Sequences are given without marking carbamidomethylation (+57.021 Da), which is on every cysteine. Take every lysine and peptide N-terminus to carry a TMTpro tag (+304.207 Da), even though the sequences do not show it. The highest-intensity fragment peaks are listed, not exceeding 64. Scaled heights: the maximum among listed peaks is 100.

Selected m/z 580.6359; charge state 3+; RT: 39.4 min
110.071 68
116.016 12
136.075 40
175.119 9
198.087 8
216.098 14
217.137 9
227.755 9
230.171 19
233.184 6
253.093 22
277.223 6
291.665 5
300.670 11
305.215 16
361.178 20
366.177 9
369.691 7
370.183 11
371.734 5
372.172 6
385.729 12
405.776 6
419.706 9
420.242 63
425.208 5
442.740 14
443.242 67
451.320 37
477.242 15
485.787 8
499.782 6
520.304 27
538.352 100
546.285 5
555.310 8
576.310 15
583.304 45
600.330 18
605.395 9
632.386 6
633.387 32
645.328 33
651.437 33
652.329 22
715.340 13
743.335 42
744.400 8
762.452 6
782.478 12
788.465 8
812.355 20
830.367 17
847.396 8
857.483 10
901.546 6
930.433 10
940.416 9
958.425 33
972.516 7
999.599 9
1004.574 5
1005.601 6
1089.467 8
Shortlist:
- DYCSQMLSK | confident, 99%
Modifications: only the fixed ones
Elemental formula: C62[13C]14H124N14[15N]4O23S2
Calculated monoisotopic mass: 1738.8879 Da
Matched intensity: 46%
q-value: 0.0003
Protein's organism: Homo sapiens
Observed mass: 1738.886 Da
Order not fixed by the main ion series: none
Ions assigned:
451.320 y1
538.352 y2
651.437 y3
782.478 y4
420.242 b1
583.304 b2
743.335 b3
830.367 b4
958.425 b5
1089.467 b6
812.355 b4-H2O
940.416 b5-H2O
555.310 a2
715.340 a3
930.433 a5
198.087 internal SQ-H2O
216.098 internal SQ
136.075 imm. Y
305.215 tag ion

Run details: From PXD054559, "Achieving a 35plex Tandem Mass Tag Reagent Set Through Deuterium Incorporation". Source species: Homo sapiens. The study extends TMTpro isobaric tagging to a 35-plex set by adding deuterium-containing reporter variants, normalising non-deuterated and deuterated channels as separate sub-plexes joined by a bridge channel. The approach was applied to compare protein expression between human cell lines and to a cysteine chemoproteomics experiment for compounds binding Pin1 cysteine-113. Sample conditions: material: cells. Proteolysis was carried out with trypsin. Fragmentation mode: HCD.